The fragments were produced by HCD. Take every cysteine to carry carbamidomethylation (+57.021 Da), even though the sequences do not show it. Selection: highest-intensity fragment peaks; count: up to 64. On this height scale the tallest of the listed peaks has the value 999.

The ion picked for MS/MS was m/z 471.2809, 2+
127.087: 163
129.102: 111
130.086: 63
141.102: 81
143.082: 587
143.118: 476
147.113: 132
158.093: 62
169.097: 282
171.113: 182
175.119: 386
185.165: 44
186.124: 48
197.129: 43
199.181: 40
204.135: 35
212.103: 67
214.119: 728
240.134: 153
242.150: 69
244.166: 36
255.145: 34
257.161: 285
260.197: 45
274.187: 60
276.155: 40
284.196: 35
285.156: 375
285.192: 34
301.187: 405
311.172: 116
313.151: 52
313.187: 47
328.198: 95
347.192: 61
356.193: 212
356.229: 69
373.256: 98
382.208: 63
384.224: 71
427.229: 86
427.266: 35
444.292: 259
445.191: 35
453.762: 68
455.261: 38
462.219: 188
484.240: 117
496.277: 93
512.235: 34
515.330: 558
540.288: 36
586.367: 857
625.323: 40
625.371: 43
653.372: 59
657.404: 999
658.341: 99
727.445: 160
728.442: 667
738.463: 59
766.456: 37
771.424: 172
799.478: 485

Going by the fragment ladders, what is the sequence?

Since the precursor at m/z 471.2809 has charge 2+, its neutral mass is 940.547 Da.

y ions read from the C-terminal end; the starting point is water plus a proton (19.018):
y1 175.119: +156.101 = R
y2 274.187: +99.068 = V
y3 373.256: +99.069 = V
y4 444.292: +71.036 = A
y5 515.330: +71.038 = A
y6 586.367: +71.037 = A
y7 657.404: +71.037 = A
y8 728.442: +71.038 = A
y9 799.478: +71.036 = A
From the final y ion to the whole peptide (MH+): 142.08 = a gap consistent with A + A

With a proton (1.007) as the starting point, the b ladder from the N-terminus reads:
b2 143.082: +142.075 = a gap consistent with A + A
b3 214.119: +71.037 = A
b4 285.156: +71.037 = A
b5 356.193: +71.037 = A
b6 427.229: +71.036 = A

Partial sequence: [gap 142.075]AAAAAAVVR.

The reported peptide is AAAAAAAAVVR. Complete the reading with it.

Gap 142.075 -> AA (142.074)
Its calculated mass is 940.545 Da, and the precursor gives 940.547.

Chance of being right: 99%
Labelled peaks:
mz,ion
143.08,b2
143.12,int AV-CO
158.09,y1-NH3
171.11,int AV
175.12,y1
186.12,a3
214.12,b3
242.15,int AAV
257.16,y2-NH3
274.19,y2
285.16,b4
313.19,int AAAV
328.20,a5
356.19,b5
356.23,y3-NH3
373.26,y3
427.23,b6
427.27,y4-NH3
444.29,y4
515.33,y5
586.37,y6
657.40,y7
728.44,y8
799.48,y9